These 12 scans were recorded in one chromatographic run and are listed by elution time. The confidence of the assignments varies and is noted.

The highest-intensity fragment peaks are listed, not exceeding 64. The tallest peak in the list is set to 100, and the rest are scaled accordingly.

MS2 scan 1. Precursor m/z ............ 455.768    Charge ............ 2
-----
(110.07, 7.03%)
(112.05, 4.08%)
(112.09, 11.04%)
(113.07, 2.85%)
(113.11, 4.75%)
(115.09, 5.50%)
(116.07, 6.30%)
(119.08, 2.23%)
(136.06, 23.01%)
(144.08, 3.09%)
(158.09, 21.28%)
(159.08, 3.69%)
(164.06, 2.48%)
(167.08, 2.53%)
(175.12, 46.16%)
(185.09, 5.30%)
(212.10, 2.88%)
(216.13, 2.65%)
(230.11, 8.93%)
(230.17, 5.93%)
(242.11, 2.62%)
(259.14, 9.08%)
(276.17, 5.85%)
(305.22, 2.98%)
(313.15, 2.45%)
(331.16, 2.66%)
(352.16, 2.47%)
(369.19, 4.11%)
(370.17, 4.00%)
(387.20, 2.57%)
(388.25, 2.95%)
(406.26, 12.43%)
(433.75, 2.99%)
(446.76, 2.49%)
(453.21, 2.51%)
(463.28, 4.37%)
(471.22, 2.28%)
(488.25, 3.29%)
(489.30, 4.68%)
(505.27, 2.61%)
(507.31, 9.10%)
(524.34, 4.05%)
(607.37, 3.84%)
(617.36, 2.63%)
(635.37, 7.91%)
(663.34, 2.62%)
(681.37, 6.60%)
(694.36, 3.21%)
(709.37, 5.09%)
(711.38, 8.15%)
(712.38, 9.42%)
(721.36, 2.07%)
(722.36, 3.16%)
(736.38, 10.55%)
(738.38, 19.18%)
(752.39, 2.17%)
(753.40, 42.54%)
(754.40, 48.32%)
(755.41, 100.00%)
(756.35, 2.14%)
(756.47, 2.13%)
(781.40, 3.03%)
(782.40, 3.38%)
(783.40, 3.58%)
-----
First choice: no confident match

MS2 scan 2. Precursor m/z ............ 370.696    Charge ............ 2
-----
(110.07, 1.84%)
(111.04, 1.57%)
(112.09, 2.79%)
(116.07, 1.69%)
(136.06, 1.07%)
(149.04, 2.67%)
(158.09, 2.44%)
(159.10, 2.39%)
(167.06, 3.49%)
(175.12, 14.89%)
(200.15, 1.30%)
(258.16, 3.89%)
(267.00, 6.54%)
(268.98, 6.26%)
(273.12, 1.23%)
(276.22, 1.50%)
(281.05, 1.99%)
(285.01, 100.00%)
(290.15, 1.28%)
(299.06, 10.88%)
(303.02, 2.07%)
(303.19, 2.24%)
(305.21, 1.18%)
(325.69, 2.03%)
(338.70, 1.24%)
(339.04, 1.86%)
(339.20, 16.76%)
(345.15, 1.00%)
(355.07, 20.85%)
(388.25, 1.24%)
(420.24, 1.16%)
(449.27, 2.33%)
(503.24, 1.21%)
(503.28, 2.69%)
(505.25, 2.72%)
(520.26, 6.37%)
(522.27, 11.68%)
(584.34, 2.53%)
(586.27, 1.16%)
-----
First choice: no confident match

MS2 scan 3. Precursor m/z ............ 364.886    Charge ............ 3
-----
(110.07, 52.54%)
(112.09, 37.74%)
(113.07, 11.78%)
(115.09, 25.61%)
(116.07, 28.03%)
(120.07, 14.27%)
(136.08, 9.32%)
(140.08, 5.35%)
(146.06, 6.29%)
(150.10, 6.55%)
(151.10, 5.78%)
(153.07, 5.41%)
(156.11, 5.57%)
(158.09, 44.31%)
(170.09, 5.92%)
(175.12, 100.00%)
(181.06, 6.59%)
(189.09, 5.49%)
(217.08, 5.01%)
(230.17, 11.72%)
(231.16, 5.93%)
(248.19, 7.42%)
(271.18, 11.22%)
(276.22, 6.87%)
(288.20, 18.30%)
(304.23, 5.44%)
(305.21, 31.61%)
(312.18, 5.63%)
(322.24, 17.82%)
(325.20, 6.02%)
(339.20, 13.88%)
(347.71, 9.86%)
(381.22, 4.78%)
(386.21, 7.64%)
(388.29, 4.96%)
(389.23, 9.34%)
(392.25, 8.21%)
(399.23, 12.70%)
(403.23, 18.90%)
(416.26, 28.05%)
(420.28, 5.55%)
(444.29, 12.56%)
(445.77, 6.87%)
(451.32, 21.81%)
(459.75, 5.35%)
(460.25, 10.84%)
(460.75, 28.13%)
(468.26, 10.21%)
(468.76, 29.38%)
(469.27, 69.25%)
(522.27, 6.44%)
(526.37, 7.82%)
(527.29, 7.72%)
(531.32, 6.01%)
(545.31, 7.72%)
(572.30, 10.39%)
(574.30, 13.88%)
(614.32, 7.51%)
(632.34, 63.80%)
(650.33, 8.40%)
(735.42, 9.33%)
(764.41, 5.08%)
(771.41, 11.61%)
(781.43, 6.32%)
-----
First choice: (+304.21)-SREGAIR - probable, 85%
Calculated monoisotopic mass: 1091.6372 Da
Explained intensity: 35%
Species: Homo sapiens
Order not shown by the fragments: G4-A5
Marked peaks: 112.09 immonium R-NH3, 158.09 y1-NH3, 175.12 y1, 271.18 y2-NH3, 288.20 y2, 305.21 intact tag, 339.20 b3++, 392.25 b1, 399.23 y4-NH3, 403.23 b5++, 416.26 y4, 527.29 y5-H2O, 531.32 b2-NH3, 545.31 y5

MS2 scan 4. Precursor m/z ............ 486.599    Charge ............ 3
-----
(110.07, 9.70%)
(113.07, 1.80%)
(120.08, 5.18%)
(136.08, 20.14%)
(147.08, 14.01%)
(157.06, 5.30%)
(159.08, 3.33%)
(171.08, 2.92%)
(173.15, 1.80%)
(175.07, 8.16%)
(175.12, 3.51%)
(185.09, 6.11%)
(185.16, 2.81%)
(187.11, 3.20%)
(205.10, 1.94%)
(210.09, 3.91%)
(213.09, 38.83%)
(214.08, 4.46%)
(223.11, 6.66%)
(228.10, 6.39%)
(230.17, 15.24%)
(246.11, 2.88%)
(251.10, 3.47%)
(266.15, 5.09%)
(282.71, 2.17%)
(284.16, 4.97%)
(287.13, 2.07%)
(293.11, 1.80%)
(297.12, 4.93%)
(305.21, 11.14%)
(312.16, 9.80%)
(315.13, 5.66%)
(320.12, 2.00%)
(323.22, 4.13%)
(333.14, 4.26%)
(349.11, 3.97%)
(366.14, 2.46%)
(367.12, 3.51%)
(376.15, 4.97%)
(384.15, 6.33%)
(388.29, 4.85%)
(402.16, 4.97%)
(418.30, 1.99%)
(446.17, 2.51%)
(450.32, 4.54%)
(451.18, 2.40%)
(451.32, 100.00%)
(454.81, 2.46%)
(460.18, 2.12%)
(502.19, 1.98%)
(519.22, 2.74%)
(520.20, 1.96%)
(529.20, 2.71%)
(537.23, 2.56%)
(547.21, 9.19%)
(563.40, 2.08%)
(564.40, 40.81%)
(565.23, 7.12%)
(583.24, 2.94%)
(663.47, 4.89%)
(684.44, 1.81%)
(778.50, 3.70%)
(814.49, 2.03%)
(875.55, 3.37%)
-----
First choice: no reliable match

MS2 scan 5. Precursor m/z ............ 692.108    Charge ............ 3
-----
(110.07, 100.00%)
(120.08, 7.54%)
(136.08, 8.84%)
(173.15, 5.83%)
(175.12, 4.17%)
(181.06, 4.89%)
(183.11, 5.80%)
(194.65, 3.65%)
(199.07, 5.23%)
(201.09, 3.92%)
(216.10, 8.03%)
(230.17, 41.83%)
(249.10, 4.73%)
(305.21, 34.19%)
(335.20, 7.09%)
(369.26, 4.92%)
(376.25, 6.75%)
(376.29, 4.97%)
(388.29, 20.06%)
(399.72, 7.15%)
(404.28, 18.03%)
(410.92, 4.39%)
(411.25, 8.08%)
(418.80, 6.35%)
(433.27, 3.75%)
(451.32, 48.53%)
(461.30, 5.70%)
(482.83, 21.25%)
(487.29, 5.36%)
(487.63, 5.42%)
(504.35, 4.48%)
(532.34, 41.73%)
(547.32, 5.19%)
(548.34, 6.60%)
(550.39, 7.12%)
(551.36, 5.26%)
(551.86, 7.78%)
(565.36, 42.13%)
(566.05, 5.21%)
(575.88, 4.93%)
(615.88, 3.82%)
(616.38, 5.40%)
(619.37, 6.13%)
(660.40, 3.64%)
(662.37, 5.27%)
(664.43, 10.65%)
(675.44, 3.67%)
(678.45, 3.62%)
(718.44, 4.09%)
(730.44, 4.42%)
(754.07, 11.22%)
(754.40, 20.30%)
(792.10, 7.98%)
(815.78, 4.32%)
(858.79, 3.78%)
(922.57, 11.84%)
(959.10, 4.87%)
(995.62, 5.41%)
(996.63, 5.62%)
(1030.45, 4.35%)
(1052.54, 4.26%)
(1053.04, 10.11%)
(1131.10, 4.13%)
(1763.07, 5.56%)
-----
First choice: none found

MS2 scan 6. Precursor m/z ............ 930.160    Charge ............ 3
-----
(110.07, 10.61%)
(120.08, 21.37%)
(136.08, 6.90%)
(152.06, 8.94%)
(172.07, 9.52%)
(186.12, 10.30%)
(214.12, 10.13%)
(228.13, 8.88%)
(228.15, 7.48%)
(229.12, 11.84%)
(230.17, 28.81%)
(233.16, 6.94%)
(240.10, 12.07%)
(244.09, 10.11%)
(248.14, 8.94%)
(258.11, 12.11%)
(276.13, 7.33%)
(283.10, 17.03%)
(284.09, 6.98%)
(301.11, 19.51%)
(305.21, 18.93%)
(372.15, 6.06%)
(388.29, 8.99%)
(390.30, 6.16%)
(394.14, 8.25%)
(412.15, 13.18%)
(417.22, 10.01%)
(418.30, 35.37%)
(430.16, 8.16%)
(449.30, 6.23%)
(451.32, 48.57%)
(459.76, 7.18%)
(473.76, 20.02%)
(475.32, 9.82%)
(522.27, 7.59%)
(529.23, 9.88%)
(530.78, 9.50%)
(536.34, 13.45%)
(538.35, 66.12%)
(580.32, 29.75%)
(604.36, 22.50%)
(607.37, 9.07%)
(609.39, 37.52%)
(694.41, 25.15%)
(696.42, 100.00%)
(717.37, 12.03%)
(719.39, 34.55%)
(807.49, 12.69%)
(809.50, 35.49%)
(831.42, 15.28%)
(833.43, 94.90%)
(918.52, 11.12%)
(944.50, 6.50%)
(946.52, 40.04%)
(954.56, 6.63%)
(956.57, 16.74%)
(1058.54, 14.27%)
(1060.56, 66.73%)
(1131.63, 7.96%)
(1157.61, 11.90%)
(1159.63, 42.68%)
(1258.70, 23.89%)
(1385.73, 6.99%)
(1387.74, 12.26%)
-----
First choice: no peptide assigned

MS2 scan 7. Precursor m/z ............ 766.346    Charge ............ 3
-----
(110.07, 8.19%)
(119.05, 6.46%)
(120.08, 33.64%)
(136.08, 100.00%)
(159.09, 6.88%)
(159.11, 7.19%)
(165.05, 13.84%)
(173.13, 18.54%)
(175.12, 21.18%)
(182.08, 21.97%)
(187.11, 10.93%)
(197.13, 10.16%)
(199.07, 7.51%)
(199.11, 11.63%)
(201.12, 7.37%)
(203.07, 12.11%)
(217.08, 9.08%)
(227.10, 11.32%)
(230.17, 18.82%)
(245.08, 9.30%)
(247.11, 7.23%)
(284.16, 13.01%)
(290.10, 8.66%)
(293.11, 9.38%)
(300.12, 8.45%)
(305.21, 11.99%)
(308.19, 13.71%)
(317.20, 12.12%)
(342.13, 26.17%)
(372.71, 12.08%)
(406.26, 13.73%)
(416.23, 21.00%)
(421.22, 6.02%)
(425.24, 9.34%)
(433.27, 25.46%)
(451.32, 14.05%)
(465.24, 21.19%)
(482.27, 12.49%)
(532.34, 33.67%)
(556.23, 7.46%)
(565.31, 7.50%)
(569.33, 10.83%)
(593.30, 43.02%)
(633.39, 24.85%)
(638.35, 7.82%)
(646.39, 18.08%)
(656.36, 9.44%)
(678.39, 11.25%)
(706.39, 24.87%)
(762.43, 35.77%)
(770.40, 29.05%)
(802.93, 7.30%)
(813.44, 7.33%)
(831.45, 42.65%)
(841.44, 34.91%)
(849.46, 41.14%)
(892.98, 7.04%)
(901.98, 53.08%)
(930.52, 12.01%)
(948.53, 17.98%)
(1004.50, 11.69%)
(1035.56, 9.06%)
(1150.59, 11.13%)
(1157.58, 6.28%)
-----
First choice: (+304.21)-TYSNAYFTDLNNYDEY - probable, 90%
Calculated monoisotopic mass: 2296.0133 Da
Explained intensity: 27%
Species: Homo sapiens
Order not shown by the fragments: F7-E15
Marked peaks: 120.08 immonium F, 136.08 immonium Y, 182.08 y1, 293.11 y2-H2O, 305.21 intact tag, 406.26 b1, 569.33 b2, 638.35 b3-H2O, 656.36 b3, 770.40 b4, 813.44 a5, 841.44 b5, 1004.50 b6

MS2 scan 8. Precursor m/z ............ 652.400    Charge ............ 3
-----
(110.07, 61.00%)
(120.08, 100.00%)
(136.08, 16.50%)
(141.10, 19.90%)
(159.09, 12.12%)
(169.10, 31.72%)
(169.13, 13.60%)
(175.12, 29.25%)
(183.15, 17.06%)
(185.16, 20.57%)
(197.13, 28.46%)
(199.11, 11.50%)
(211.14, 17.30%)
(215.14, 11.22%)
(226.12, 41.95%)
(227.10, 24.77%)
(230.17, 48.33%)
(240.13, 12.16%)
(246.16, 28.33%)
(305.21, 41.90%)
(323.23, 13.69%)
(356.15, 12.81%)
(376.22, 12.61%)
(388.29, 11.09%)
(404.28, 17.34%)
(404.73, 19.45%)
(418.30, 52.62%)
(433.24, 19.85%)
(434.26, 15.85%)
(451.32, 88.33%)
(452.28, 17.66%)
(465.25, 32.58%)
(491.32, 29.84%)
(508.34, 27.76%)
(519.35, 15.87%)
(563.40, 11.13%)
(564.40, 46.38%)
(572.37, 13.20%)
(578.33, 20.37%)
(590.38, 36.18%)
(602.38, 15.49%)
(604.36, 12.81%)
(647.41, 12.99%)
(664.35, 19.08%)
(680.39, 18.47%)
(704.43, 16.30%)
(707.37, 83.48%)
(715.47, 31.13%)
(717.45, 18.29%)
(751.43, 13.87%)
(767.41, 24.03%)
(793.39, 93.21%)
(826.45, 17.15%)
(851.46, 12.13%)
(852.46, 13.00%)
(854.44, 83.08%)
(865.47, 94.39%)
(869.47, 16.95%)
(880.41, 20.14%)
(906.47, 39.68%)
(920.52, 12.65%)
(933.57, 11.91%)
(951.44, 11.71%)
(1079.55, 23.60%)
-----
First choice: unknown

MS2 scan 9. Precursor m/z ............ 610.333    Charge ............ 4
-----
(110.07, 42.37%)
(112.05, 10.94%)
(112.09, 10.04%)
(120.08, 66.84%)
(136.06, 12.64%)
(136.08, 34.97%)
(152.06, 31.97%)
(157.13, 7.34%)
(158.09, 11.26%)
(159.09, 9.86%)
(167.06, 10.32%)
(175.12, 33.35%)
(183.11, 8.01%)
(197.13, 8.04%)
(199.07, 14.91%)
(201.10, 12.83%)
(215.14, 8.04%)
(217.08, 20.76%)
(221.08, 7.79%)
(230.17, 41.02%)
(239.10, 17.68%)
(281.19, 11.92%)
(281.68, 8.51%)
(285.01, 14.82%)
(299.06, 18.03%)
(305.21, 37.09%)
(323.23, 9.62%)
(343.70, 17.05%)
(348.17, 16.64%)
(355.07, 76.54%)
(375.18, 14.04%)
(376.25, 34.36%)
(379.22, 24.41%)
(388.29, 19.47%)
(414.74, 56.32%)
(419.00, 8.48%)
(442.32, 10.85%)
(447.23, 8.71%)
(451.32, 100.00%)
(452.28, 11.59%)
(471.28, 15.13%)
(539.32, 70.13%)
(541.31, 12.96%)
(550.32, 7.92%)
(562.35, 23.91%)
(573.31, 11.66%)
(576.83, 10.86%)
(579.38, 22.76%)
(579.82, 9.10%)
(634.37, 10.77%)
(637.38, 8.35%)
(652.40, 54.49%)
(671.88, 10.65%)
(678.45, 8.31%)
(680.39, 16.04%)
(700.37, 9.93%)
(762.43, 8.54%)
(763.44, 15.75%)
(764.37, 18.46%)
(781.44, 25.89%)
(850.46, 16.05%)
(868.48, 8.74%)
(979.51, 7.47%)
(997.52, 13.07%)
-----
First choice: no reliable match

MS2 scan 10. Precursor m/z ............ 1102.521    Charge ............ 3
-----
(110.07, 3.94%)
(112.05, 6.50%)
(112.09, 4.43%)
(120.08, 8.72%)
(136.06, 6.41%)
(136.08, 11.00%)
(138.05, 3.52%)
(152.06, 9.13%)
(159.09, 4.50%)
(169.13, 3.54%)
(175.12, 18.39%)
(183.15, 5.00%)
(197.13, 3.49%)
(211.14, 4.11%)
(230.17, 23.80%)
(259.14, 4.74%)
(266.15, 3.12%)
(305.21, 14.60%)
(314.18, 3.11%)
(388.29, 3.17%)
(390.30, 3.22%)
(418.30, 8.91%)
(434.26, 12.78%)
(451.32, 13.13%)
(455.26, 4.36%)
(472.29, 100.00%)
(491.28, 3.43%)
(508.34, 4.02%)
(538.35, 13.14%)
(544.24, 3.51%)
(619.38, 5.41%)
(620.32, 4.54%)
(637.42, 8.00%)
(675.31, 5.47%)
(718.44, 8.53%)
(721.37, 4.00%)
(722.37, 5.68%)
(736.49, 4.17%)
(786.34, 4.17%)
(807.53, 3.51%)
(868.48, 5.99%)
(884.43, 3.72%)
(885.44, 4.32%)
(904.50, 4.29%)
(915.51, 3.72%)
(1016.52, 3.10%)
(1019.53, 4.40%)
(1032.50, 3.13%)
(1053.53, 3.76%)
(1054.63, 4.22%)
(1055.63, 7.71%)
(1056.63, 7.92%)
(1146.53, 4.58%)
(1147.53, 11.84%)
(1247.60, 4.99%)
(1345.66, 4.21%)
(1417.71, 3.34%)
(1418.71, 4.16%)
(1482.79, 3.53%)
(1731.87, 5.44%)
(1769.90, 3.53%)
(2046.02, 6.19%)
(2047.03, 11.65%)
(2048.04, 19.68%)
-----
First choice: not identified

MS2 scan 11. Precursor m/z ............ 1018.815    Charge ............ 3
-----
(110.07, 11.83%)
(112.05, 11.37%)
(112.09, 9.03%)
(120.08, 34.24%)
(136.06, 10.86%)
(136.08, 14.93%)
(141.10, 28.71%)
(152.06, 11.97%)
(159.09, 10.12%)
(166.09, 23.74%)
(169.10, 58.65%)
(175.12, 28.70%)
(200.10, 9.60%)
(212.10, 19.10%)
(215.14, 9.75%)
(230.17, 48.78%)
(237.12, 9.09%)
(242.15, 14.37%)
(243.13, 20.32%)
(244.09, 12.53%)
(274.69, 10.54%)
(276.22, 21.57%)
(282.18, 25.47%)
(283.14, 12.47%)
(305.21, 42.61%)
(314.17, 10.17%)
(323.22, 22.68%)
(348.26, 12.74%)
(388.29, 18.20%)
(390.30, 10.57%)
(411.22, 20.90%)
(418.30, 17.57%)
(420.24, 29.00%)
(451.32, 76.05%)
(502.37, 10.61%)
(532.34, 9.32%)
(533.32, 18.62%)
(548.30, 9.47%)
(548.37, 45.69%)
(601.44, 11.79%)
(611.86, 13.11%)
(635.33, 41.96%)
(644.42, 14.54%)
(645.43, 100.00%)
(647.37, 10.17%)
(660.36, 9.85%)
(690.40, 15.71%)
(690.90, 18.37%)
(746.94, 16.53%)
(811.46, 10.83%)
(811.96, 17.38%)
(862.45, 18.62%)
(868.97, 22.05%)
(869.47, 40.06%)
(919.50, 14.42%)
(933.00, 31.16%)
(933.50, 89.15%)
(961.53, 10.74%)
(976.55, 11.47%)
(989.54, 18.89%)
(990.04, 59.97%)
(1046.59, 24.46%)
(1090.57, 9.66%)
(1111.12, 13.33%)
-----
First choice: no reliable match

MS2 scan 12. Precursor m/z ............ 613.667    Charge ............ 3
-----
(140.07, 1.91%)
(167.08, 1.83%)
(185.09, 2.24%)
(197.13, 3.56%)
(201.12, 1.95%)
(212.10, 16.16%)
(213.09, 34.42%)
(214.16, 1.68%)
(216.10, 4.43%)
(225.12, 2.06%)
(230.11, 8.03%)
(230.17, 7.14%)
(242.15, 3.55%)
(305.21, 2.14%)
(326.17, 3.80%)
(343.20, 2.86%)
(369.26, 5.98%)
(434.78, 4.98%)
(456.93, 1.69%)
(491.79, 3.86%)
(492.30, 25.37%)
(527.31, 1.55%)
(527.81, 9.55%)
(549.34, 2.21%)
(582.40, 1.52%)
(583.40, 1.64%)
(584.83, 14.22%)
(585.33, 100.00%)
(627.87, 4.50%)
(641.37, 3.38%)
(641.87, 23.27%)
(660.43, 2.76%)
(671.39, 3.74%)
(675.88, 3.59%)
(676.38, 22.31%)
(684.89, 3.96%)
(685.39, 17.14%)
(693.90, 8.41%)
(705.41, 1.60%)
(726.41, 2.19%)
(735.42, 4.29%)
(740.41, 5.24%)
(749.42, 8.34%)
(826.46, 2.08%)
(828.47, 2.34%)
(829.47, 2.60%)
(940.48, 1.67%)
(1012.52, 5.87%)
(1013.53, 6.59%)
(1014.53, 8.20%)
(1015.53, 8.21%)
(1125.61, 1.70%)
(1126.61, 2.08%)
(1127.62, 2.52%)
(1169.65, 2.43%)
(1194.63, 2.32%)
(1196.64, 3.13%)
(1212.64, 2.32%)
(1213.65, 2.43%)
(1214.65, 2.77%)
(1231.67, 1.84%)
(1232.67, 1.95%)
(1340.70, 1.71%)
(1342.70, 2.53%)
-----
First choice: none found

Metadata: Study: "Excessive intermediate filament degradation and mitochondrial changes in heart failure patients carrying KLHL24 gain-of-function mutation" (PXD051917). Sample from Homo sapiens. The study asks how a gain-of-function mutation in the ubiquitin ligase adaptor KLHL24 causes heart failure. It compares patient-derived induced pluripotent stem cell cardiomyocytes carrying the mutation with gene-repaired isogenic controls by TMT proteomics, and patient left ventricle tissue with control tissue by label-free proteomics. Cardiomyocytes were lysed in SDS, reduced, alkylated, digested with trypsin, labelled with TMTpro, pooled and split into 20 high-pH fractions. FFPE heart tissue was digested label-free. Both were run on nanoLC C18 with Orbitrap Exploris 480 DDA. The digestion used trypsin. Mass spectrometer Orbitrap Exploris 480, fragmentation HCD.